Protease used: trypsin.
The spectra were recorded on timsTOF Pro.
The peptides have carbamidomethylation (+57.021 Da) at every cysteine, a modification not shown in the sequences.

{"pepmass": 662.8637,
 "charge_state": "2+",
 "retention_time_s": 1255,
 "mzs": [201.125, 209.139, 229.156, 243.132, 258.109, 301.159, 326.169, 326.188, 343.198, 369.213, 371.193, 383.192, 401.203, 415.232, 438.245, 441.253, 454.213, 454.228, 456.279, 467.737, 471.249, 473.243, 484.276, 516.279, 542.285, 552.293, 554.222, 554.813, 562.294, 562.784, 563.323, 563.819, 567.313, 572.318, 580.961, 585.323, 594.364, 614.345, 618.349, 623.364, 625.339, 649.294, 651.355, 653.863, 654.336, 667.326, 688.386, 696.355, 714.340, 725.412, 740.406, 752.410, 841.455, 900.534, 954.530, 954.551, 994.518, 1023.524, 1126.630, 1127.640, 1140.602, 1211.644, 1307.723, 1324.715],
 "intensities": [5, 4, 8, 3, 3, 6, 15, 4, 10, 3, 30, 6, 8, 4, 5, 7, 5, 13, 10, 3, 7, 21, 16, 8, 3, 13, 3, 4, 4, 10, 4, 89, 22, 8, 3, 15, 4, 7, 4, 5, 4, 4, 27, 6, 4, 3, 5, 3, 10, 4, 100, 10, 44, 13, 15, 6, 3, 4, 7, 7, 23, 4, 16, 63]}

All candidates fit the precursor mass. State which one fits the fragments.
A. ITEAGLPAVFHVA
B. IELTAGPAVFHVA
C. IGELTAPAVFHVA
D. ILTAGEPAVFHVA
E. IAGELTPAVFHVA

Option E: IAGELTPAVFHVA. Matches among the b and y ions: 7 for A, 8 for B, 7 for C, 8 for D and 13 for E.

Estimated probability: 99%
Peak identities: 258.109 (AGE internal) | 326.188 (y3) | 343.198 (a4) | 369.213 (TPAV internal) | 371.193 (b4) | 401.203 (GELT internal) | 415.232 (PAVF internal) | 456.279 (a5) | 473.243 (y4) | 484.276 (b5) | 542.285 (y10++) | 552.293 (PAVFH internal) | 567.313 (b6-H2O) | 572.318 (y5) | 585.323 (b6) | 618.349 (b12++) | 651.355 (PAVFHV internal) | 653.863 (precursor-H2O++) | 740.406 (y7) | 841.455 (y8) | 954.551 (y9) | 1140.602 (y11) | 1211.644 (y12) | 1324.715 (precursor)